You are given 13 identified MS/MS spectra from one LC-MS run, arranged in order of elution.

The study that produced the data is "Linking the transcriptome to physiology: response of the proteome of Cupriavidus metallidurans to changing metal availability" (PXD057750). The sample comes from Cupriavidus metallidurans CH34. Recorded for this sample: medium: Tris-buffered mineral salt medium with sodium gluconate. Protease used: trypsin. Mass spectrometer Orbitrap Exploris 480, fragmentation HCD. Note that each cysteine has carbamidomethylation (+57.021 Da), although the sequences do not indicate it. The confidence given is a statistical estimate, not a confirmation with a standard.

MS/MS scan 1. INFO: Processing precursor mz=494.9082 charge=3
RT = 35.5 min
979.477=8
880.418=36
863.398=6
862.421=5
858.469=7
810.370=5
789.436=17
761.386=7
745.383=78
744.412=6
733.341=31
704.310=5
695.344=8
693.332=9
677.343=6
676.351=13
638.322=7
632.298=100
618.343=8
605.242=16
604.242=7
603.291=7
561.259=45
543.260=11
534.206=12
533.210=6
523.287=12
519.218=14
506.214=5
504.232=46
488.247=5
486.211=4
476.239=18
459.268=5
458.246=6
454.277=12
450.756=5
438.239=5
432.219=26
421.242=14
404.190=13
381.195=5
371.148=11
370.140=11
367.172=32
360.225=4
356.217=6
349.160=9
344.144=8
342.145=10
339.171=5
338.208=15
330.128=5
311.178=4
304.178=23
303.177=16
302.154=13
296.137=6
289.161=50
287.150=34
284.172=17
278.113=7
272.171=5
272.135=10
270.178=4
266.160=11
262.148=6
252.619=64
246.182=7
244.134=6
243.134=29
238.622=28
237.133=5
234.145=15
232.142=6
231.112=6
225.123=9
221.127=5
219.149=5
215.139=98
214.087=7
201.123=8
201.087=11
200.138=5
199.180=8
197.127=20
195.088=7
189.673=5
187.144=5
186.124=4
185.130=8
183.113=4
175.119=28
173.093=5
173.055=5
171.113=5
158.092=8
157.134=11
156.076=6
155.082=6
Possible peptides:
- HGTAHVFTLDDNR | confident
Peak assignments: 158.092 is y1-NH3 | 175.119 is y1 | 195.088 is b2 | 252.619 is b5²⁺ | 272.135 is y2-NH3 | 289.161 is y2 | 296.137 is b3 | 302.154 is b6²⁺ | 344.144 is int(LDD) | 349.160 is b4-H2O | 367.172 is b4 | 404.190 is y3 | 476.239 is a5 | 504.232 is b5 | 519.218 is y4 | 603.291 is b6 | 632.298 is y5 | 733.341 is y6 | 863.398 is y7-NH3 | 880.418 is y7 | 979.477 is y8

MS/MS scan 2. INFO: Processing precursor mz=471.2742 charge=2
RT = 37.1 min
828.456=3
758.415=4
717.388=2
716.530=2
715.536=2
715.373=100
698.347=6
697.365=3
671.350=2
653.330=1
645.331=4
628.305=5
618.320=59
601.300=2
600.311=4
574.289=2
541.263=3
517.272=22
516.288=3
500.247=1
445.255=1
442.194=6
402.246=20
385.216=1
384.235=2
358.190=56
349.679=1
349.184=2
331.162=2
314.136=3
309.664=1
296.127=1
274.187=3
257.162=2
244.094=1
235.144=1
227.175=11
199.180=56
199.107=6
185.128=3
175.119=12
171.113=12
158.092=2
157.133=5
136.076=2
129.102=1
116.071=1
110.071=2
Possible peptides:
- ILPTDQVR | confident
Peak assignments: 158.092 is y1-NH3 | 171.113 is int(PT-CO) | 175.119 is y1 | 199.107 is int(PT) | 199.180 is a2 | 227.175 is b2 | 244.094 is int(DQ) | 257.162 is y2-NH3 | 274.187 is y2 | 309.664 is y5²⁺ | 314.136 is int(PTD) | 349.184 is y6-H2O²⁺ | 349.679 is y6-NH3²⁺ | 358.190 is y6²⁺ | 384.235 is y3-H2O | 385.216 is y3-NH3 | 402.246 is y3 | 442.194 is int(PTDQ) | 500.247 is y4-NH3 | 517.272 is y4 | 541.263 is int(PTDQV) | 600.311 is y5-H2O | 618.320 is y5 | 697.365 is y6-H2O | 698.347 is y6-NH3 | 715.373 is y6 | 828.456 is y7
Another precursor seems to contribute: ALLEAAQAR (2+), giving 185.128 is b2 | 445.255 is y4 | 516.288 is y5 | 645.331 is y6 | 758.415 is y7

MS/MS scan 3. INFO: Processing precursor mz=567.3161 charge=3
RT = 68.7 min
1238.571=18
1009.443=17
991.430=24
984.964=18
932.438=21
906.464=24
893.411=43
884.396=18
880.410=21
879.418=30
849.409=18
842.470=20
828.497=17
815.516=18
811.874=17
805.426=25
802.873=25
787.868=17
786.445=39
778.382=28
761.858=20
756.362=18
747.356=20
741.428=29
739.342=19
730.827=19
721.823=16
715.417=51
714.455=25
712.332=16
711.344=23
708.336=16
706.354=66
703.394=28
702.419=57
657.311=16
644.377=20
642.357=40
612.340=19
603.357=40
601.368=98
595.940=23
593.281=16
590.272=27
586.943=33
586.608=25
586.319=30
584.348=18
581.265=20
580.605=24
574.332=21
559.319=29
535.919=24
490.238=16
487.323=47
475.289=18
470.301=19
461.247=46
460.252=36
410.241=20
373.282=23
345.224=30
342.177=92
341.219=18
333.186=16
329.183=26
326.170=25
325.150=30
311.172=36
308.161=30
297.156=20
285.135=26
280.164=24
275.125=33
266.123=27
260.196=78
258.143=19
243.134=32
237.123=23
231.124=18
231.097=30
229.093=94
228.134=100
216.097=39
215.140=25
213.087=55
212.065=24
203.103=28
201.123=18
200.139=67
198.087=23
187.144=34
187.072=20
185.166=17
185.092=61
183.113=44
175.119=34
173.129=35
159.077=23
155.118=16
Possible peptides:
- GKGTLVVLNDEIQTGR | probable
Peak assignments: 175.119 is y1 | 231.124 is y4²⁺ | 333.186 is y3 | 461.247 is y4 | 574.332 is y5 | 932.438 is y8

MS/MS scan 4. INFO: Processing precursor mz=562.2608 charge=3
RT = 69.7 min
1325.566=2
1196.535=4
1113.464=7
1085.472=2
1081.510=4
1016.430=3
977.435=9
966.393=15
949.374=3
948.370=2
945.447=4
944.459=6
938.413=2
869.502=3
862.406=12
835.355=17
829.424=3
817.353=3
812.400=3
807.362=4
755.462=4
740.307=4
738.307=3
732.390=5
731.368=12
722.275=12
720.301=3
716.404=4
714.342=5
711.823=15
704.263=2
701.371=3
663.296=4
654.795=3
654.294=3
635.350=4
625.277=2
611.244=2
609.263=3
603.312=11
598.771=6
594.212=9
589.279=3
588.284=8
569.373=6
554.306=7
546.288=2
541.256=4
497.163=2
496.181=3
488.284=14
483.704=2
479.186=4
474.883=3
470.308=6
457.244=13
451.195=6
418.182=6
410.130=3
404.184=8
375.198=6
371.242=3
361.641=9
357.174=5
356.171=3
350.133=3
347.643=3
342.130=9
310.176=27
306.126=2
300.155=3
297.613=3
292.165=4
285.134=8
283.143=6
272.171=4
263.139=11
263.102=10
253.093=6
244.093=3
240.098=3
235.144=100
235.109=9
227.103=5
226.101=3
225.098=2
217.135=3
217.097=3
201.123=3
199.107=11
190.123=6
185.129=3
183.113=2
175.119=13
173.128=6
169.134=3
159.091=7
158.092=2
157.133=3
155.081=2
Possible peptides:
- YVPEDHDQLMFYK | confident
Peak assignments: 235.144 is a2 | 263.139 is b2 | 292.165 is y2-H2O | 310.176 is y2 | 342.130 is int(PED) | 357.174 is int(DQL) | 457.244 is y3 | 474.883 is y11³⁺ | 479.186 is int(PEDH) | 483.704 is b8-H2O²⁺ | 496.181 is int(DHDQ) | 497.163 is int(EDHD) | 541.256 is y8²⁺ | 588.284 is y4 | 594.212 is int(PEDHD) | 598.771 is y9²⁺ | 654.294 is y10-H2O²⁺ | 654.795 is y10-H2O²⁺ isotope | 663.296 is y10²⁺ | 701.371 is y5 | 711.823 is y11²⁺ | 722.275 is int(PEDHDQ) | 812.400 is y6-NH3 | 829.424 is y6 | 944.459 is y7 | 966.393 is b8-H2O | 1081.510 is y8 | 1196.535 is y9 | 1325.566 is y10
Another precursor seems to contribute: FDMQDLAER (2+), giving 175.119 is y1 | 263.102 is b2 | 375.198 is y3 | 488.284 is y4 | 603.312 is y5 | 731.368 is y6 | 862.406 is y7 | 977.435 is y8

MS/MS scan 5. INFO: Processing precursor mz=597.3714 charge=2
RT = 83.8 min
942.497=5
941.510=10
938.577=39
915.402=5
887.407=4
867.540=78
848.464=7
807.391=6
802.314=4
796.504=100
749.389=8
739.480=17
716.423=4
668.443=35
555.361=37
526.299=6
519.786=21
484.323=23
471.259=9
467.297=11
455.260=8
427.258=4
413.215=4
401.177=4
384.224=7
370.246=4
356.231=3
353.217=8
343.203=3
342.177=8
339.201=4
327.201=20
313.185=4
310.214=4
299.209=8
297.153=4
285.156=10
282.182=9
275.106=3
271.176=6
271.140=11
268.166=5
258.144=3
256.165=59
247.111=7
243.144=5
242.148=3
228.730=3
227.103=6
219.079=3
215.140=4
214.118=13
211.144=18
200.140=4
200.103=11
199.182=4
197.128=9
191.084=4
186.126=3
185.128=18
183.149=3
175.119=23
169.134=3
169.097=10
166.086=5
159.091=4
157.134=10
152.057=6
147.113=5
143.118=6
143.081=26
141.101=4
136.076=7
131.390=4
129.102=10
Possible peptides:
- AALAAGAIAPVIR | confident
Peak assignments: 141.101 is int(AP-CO) | 143.081 is b2 | 157.134 is int(AL-CO) | 169.097 is int(AP) | 169.134 is int(PV-CO) | 175.119 is y1 | 185.128 is int(AL) | 197.128 is int(PV) | 200.103 is int(AAG) | 242.148 is int(GAI) | 256.165 is b3 | 268.166 is int(APV) | 271.140 is int(AAGA) | 271.176 is y2-NH3 | 282.182 is int(IAP) | 299.209 is a4 | 310.214 is int(PVI) | 313.185 is int(LAAG) | 327.201 is b4 | 353.217 is int(AIAP) | 370.246 is y7²⁺ | 455.260 is b6 | 467.297 is y4-NH3 | 484.323 is y4 | 526.299 is b7 | 555.361 is y5 | 668.443 is y6 | 739.480 is y7 | 796.504 is y8 | 867.540 is y9 | 938.577 is y10

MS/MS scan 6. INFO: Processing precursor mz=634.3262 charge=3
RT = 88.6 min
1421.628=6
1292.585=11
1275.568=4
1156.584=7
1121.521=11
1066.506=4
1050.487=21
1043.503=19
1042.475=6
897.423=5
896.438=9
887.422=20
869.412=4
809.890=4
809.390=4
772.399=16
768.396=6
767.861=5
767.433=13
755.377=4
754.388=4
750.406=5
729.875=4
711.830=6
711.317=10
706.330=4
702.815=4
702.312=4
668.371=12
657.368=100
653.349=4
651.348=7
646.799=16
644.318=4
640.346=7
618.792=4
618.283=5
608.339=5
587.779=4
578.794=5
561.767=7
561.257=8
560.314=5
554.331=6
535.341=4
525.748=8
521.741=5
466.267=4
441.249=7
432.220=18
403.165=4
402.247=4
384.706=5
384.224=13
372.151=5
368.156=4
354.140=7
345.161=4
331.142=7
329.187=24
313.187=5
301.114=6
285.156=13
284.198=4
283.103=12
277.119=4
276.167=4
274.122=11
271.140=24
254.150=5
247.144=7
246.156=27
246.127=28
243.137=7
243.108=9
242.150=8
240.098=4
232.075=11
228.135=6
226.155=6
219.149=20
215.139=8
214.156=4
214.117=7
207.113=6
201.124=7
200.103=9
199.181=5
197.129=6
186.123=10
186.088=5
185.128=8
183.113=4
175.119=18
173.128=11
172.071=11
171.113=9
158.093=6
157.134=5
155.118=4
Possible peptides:
- VFEQAGLLFENNHGVAR | probable
Peak assignments: 158.093 is y1-NH3 | 175.119 is y1 | 219.149 is a2 | 246.156 is y2 | 247.144 is b2 | 402.247 is y4 | 578.794 is y10²⁺ | 653.349 is y6 | 754.388 is y14-H2O²⁺ | 896.438 is y8 | 1043.503 is y9 | 1156.584 is y10
Another precursor seems to contribute: AAQLGLNVACLEGNAYDDPKGEAR (4+), giving 271.140 is b3 | 384.224 is b4 | 432.220 is y4 | 441.249 is b5 | 554.331 is b6 | 560.314 is y5 | 657.368 is y6 | 668.371 is b7 | 772.399 is y7 | 887.422 is y8 | 1050.487 is y9 | 1121.521 is y10 | 1292.585 is y12 | 1421.628 is y13

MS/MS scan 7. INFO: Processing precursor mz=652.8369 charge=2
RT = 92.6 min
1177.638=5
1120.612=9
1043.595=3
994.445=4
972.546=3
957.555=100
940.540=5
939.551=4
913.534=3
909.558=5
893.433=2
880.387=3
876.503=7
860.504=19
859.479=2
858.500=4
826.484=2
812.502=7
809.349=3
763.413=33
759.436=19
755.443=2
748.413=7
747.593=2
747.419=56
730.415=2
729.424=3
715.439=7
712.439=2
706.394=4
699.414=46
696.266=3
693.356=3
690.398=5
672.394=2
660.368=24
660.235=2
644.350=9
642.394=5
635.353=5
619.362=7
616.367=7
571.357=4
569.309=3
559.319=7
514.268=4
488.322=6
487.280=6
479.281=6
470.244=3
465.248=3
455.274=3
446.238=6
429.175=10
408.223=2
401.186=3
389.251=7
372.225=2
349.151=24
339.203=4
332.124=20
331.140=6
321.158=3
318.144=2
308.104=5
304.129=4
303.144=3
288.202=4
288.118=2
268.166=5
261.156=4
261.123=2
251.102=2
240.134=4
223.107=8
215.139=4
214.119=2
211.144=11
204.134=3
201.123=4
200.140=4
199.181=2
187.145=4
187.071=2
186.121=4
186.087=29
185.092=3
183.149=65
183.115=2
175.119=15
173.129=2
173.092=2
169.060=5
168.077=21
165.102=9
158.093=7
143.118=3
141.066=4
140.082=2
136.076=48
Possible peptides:
- (pyro)-QGYPIGAM(ox)VTLR | confident
Peak assignments: 136.076 is immonium Y | 141.066 is a2 | 158.093 is y1-NH3 | 169.060 is b2 | 175.119 is y1 | 268.166 is int(PIG) | 288.202 is y2 | 304.129 is a3 | 318.144 is int(GYP) | 332.124 is b3 | 339.203 is int(PIGA) | 372.225 is y3-NH3 | 389.251 is y3 | 429.175 is b4 | 487.280 is y9²⁺ | 488.322 is y4 | 571.357 is y5-CH4SO | 635.353 is y5 | 642.394 is y6-CH4SO | 699.414 is y7-CH4SO | 706.394 is y6 | 763.413 is y7 | 812.502 is y8-CH4SO | 858.500 is y8-H2O | 859.479 is y8-NH3 | 876.503 is y8 | 909.558 is y9-CH4SO

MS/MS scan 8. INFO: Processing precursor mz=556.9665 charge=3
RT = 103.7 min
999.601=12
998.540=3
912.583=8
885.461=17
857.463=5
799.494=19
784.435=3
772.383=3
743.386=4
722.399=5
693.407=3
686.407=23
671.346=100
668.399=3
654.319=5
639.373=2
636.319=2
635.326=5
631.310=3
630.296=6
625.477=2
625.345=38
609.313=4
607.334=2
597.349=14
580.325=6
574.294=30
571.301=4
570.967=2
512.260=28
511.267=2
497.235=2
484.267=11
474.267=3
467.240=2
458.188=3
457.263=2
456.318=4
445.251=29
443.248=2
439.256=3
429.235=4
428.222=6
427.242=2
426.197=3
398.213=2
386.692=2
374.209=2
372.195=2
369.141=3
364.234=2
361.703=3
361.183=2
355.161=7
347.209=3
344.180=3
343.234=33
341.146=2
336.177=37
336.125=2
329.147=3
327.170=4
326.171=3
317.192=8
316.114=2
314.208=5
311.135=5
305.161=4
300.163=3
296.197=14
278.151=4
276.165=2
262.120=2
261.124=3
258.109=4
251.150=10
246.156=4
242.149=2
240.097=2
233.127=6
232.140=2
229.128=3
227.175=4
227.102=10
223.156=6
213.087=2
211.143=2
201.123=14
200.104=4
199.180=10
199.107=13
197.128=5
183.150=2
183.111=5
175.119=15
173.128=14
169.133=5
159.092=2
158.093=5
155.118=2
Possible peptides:
- GGFIHIPYLPEQAAR | confident
Peak assignments: 158.093 is y1-NH3 | 175.119 is y1 | 183.150 is int(IP-CO) | 199.107 is int(PE-CO) | 200.104 is int(QA) | 211.143 is int(IP) | 223.156 is int(IH-CO) | 227.102 is int(PE) | 229.128 is y2-NH3 | 233.127 is int(PY-CO) | 240.097 is int(EQ-H2O) | 246.156 is y2 | 251.150 is int(IH) | 258.109 is int(EQ) | 261.124 is int(PY) | 262.120 is b3 | 300.163 is y3-NH3 | 311.135 is int(EQA-H2O) | 317.192 is y3 | 327.170 is y6-H2O²⁺ | 329.147 is int(EQA) | 336.177 is y6²⁺ | 355.161 is int(PEQ) | 361.703 is b7²⁺ | 364.234 is int(IHI) | 374.209 is int(IPY) | 426.197 is int(PEQA) | 427.242 is y4-H2O | 428.222 is y4-NH3 | 445.251 is y4 | 484.267 is a5 | 497.235 is int(PEQAA) | 511.267 is int(HIPY) | 512.260 is b5 | 574.294 is y5 | 597.349 is a6 | 607.334 is b6-H2O | 625.345 is b6 | 654.319 is y6-NH3 | 671.346 is y6 | 722.399 is b7 | 784.435 is y7 | 857.463 is a8 | 885.461 is b8 | 998.540 is b9

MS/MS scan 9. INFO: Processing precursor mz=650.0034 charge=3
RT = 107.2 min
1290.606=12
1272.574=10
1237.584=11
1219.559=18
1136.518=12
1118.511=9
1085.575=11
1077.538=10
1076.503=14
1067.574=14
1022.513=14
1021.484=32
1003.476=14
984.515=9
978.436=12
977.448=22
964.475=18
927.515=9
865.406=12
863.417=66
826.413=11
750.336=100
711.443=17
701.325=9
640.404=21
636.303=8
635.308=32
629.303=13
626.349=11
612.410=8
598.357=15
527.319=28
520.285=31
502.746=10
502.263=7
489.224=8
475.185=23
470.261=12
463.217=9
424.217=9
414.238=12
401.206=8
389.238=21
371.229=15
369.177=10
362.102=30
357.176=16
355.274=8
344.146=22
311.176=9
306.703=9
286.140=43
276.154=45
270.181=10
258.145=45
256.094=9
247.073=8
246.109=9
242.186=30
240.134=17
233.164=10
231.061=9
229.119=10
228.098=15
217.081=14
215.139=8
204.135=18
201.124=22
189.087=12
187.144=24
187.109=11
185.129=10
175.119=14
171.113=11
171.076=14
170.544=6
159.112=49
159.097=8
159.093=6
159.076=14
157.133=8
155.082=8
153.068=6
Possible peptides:
- LKLGDIATDGTLDDMIEK | confident
Peak assignments: 157.133 is int(IA-CO) | 159.076 is int(GT) | 171.113 is int(LG) | 185.129 is int(IA) | 187.144 is int(TL-CO) | 189.087 is int(TD-CO) | 201.124 is int(DI-CO) | 215.139 is int(TL) | 217.081 is int(TD) | 229.119 is int(DI) | 231.061 is int(DD) | 242.186 is b2 | 247.073 is int(DM) | 258.145 is y2-H2O | 276.154 is y2 | 286.140 is int(LGD) | 344.146 is int(LDD) | 355.274 is b3 | 357.176 is int(GDIA) | 362.102 is int(DDM) | 371.229 is y3-H2O | 389.238 is y3 | 401.206 is int(DIAT) | 414.238 is int(KLGD) | 475.185 is int(LDDM) | 502.263 is y4-H2O | 520.285 is y4 | 527.319 is b5 | 612.410 is a6 | 635.308 is y5 | 640.404 is b6 | 711.443 is b7 | 750.336 is y6 | 863.417 is y7 | 927.515 is b9 | 964.475 is y8 | 1003.476 is y9-H2O | 1021.484 is y9 | 1067.574 is b11-H2O | 1085.575 is b11 | 1118.511 is y10-H2O | 1136.518 is y10 | 1219.559 is y11-H2O | 1237.584 is y11 | 1290.606 is y12-H2O

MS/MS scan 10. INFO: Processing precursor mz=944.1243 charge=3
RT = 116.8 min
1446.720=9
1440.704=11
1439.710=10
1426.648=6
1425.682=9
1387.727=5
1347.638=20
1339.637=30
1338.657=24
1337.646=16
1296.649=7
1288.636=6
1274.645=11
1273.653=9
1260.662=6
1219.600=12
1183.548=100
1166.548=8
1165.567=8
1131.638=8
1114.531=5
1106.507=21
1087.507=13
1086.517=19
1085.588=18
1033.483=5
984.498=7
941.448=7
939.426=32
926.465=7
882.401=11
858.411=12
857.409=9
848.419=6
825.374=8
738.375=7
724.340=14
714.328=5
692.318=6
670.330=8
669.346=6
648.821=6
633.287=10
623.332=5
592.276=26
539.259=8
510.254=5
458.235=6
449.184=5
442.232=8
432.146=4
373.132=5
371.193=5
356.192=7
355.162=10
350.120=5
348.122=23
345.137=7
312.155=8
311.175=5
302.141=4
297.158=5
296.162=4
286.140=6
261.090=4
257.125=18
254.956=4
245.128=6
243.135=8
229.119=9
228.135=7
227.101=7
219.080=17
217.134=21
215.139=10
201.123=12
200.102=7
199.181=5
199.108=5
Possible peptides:
- AGQVFINNYGAGGGVELPFGGTGQSGYGR | probable
Peak assignments: 257.125 is b3 | 286.140 is int(GVE) | 356.192 is b4 | 539.259 is y5 | 592.276 is y12²⁺ | 648.821 is y13²⁺ | 724.340 is y7 | 825.374 is y8 | 848.419 is y18²⁺ | 882.401 is y9 | 939.426 is y10 | 1086.517 is y11 | 1183.548 is y12 | 1296.649 is y13 | 1425.682 is y14

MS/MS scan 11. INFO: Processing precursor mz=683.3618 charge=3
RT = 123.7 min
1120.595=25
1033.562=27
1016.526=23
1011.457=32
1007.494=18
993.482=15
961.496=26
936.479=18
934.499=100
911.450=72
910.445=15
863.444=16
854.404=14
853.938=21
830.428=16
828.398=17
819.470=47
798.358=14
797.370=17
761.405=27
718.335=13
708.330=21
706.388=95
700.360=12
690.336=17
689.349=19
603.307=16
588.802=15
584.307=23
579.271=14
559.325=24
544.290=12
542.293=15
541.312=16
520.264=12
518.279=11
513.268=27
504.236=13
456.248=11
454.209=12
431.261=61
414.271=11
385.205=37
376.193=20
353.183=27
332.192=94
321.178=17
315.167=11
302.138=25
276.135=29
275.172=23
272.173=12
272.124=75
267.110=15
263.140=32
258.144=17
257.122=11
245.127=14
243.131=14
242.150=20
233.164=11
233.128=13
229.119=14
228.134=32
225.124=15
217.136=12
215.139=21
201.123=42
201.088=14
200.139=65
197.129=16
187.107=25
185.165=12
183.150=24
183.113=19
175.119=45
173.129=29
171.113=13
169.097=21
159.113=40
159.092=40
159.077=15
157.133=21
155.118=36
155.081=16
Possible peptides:
- AAELQAGSSLSVDLFQVGQK | confident
Peak assignments: 257.122 is int(QAG) | 258.144 is y2-NH3 | 272.124 is b3 | 275.172 is y2 | 315.167 is y3-NH3 | 332.192 is y3 | 385.205 is b4 | 431.261 is y4 | 513.268 is b5 | 542.293 is y5-NH3 | 559.325 is y5 | 584.307 is b6 | 689.349 is y6-NH3 | 706.388 is y6 | 797.370 is b9-H2O | 798.358 is b9-NH3 | 819.470 is y7 | 911.450 is b10-NH3 | 934.499 is y8 | 1016.526 is y9-NH3 | 1033.562 is y9 | 1120.595 is y10

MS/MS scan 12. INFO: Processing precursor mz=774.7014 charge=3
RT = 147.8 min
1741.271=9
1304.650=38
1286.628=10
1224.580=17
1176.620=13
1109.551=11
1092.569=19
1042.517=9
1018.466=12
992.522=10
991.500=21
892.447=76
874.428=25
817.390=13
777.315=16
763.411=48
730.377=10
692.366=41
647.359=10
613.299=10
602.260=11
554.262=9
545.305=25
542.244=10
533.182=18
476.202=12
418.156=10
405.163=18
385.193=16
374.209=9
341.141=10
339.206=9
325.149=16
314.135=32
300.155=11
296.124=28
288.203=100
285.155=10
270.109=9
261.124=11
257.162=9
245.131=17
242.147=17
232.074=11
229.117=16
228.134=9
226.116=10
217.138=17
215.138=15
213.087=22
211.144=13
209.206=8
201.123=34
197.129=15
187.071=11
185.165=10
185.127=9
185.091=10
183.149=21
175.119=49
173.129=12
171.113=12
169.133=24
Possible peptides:
- LMCAWDLQPDTVEAFAADIR | confident
Peak assignments: 173.129 is int(TV-CO) | 175.119 is y1 | 185.091 is int(PD-CO) | 187.071 is int(AD) | 201.123 is int(TV) | 213.087 is int(PD) | 217.138 is a2 | 229.117 is int(DL) | 232.074 is int(CA) | 245.131 is b2 | 288.203 is y2 | 296.124 is int(PDT-H2O) | 300.155 is int(VEA) | 314.135 is int(PDT) | 339.206 is int(LQP) | 405.163 is b3 | 418.156 is int(CAW) | 476.202 is b4 | 533.182 is int(CAWD) | 542.244 is int(PDTVE) | 545.305 is y5 | 692.366 is y6 | 763.411 is y7 | 777.315 is b6 | 874.428 is y8-H2O | 892.447 is y8 | 1018.466 is b8 | 1092.569 is y10 | 1286.628 is y12-H2O | 1304.650 is y12

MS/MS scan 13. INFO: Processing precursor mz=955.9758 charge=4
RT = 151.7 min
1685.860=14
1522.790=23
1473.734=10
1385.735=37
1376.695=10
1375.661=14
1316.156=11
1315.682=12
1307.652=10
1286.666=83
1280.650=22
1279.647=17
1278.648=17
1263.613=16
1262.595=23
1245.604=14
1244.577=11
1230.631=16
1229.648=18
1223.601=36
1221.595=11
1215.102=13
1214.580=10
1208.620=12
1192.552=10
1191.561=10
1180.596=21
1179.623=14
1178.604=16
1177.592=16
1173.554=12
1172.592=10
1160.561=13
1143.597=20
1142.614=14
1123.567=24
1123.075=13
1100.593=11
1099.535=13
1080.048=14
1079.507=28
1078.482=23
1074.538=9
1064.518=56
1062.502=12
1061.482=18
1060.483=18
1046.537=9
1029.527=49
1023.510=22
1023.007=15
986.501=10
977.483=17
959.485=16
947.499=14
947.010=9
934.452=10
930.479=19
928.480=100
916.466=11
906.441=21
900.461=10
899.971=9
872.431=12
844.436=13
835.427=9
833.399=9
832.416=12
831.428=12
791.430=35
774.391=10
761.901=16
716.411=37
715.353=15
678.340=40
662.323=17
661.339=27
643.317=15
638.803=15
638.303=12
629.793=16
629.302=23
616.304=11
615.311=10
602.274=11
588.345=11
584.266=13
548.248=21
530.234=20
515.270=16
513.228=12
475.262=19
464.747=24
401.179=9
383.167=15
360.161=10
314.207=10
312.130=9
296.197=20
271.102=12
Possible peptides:
- GASGGAFISEGSGLAISNSLMDLYHVGSITPDQLTQAR | confident
Peak assignments: 312.130 is b5-H2O | 360.161 is int(LMD) | 383.167 is b6-H2O | 401.179 is b6 | 464.747 is y8²⁺ | 475.262 is y4 | 515.270 is y9²⁺ | 530.234 is b7-H2O | 548.248 is b7 | 588.345 is y5 | 643.317 is b8-H2O | 661.339 is b8 | 716.411 is y6 | 761.901 is y14²⁺ | 831.428 is y7 | 899.971 is y16²⁺ | 928.480 is y8 | 1023.007 is y18²⁺ | 1023.510 is y18²⁺ isotope | 1029.527 is y9 | 1060.483 is b13-H2O | 1061.482 is b13-H2O isotope | 1078.482 is b13 | 1123.075 is y20²⁺ | 1123.567 is y20²⁺ isotope | 1142.614 is y10 | 1173.554 is b14-H2O | 1191.561 is b14 | 1214.580 is y22-H2O²⁺ | 1215.102 is y22-NH3²⁺ | 1223.601 is y22²⁺ | 1229.648 is y11 | 1244.577 is b15-H2O | 1262.595 is b15 | 1286.666 is y12 | 1315.682 is y24²⁺ | 1375.661 is b16 | 1385.735 is y13 | 1522.790 is y14 | 1685.860 is y15